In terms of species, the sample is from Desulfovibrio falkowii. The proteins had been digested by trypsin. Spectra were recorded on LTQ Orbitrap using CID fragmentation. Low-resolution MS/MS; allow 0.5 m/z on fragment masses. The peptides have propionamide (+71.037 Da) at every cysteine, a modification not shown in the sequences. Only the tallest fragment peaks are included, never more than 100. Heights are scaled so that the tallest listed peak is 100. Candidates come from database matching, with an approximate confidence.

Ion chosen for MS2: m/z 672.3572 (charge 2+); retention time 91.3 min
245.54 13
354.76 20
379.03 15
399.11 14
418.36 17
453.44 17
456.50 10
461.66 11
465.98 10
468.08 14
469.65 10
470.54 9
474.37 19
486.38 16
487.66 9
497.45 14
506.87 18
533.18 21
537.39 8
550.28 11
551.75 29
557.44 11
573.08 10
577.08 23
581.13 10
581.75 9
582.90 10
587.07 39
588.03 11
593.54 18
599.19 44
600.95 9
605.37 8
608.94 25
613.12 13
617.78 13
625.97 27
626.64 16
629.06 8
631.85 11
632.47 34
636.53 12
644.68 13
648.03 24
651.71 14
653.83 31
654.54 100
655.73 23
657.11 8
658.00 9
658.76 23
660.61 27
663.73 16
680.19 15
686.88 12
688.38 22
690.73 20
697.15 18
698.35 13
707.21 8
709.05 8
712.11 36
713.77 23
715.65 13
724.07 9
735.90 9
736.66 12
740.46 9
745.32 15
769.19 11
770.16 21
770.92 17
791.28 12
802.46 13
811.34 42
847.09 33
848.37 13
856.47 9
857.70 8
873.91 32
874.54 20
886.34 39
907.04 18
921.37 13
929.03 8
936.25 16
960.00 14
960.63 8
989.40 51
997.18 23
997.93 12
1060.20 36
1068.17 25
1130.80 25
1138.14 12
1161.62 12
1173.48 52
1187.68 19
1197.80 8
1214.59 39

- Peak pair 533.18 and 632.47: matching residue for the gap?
  Gap: 99.29 | Match: valine (V) | Residue mass: 99.07

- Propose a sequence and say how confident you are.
  AVIADEIVDAAEK, 99%

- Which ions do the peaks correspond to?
  533.18 -> y5 | 632.47 -> y6 | 745.32 -> y7 | 874.54 -> y8 | 989.40 -> y9 | 1060.20 -> y10 | 1173.48 -> y11 | 587.07 -> y11++ | 599.19 -> b6 | 712.11 -> b7 | 811.34 -> b8 | 581.13 -> b6-H2O

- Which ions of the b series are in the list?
  b6, b7 and b8.

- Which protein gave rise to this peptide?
  ATP synthase subunit b (atpF, A0ABQ0ECP7), residues 156 to 168.

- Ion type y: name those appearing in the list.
  y5, y6, y7, y8, y9, y10 and y11.